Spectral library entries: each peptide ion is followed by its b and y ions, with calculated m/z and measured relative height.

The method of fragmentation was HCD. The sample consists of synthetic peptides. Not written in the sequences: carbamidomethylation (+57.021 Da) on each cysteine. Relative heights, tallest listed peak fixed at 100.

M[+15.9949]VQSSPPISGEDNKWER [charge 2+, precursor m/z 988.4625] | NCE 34
175.119	11	y1
247.111	24	b2
304.162	2	y2
375.170	41	b3
462.202	3	b4
490.241	7	y3
617.297	3	y10^2
618.336	3	y4
665.823	18	y11^2
714.349	82	y12^2
732.379	34	y5
847.406	9	y6
976.448	2	y7
1033.470	17	y8
1120.502	33	y9
1233.586	12	y10
1330.639	35	y11
1427.691	100	y12
1514.723	15	y13
1601.755	19	y14
1729.814	2	y15

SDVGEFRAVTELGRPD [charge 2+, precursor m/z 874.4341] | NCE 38
203.066	19	b2
231.098	100	y2
302.135	5	b3
359.156	9	b4
387.199	5	y3
444.220	15	y4
481.241	2	b9^2
488.199	6	b5
557.304	49	y5
630.838	54	y11^2
686.347	9	y6
723.870	4	y13^2
759.389	55	b14^2
773.405	4	y14^2
787.394	33	y7
791.368	10	b7
807.915	17	b15^2
862.405	4	b8
886.463	23	y8
957.500	38	y9
961.474	6	b9
1062.521	5	b10
1191.564	28	b11
1304.648	5	b12
1361.670	8	b13

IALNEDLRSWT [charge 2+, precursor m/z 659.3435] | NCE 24
120.066	11	y1
185.128	100	b2
298.213	28	b3
306.145	13	y2
393.177	7	y3
412.255	13	b4
506.775	7	b9^2
510.741	9	y8^2
541.298	8	b5
549.278	32	y4
567.283	74	y9^2
599.814	26	b10^2
602.801	8	y10^2
656.325	10	b6
662.362	33	y5
769.409	4	b7
777.389	51	y6
906.432	44	y7
925.510	15	b8
1012.542	23	b9
1020.474	98	y8
1133.559	65	y9
1198.621	5	b10
1204.596	33	y10

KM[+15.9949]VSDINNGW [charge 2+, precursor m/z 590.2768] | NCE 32
205.097	100	y1
262.119	85	y2
276.138	24	b2
375.206	33	b3
376.162	8	y3
402.700	8	b7^2
459.721	10	b8^2
462.238	14	b4
488.232	20	b9^2
577.265	83	b5
690.349	73	b6
804.392	65	b7
918.435	24	b8
975.456	26	b9

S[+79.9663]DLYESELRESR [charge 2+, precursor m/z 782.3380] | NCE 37
175.119	19	y1
262.151	56	y2
283.033	2	b2
391.194	9	y3
395.214	2	y6^2
396.117	4	b3
438.730	31	y7^2
503.252	8	y8^2
547.295	2	y4
584.783	15	y9^2
641.325	100	y10^2
660.379	5	y5
698.839	38	y11^2
789.421	2	y6
876.453	5	y7
1005.496	5	y8
1168.559	4	y9

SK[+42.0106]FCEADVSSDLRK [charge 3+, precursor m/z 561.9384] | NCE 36
147.113	5	y1
258.145	56	b2
303.214	5	y2
309.682	5	y5^2
347.647	3	b5^2
353.198	11	y6^2
402.732	5	y7^2
405.213	23	b3
416.298	75	y3
460.246	1	y8^2
495.764	3	y9^2
531.325	11	y4
560.286	4	y10^2
565.244	10	b4
618.357	28	y5
640.301	16	y11^2
694.286	13	b5
705.389	100	y6
713.835	9	y12^2
765.324	2	b6
804.457	38	y7
880.351	6	b7
919.484	37	y8
990.521	32	y9
1119.564	30	y10
1279.595	4	y11

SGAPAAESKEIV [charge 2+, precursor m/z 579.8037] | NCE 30
118.086	35	y1
216.098	9	b3
231.170	28	y2
313.151	46	b4
384.188	31	b5
455.225	17	b6
464.722	100	b10^2
488.308	9	y4
507.777	22	y10^2
521.264	67	b11^2
575.340	20	y5
584.267	22	b7
704.383	18	y6
775.420	26	y7
799.394	20	b9
846.457	37	y8
928.437	41	b10
1041.521	11	b11